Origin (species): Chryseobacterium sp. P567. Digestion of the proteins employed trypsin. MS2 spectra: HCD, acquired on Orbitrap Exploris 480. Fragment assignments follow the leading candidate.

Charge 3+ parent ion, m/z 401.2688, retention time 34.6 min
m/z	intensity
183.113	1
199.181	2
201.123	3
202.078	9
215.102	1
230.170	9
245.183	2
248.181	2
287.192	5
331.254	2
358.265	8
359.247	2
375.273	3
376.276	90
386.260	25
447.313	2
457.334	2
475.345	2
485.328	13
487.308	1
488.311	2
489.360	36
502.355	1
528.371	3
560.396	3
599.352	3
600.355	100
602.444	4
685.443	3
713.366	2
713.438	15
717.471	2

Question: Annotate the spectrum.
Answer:
int(VD) 215.102
whole tag 230.170
y2^2+ 245.183
b1 287.192
a2 358.265
y1-17 359.247
y1 376.276
b2 386.260
a3 457.334
b3 485.328
y2 489.360
b4 600.355
y3 602.444
a5 685.443
b5 713.438
y4 717.471

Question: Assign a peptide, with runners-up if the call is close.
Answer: [+229.1629]-GVVDLIK[+229.1629]
Estimated confidence: firm, 98%

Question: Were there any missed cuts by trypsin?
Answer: Count: 0.

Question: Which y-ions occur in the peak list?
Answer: y1, y2, y3 and y4.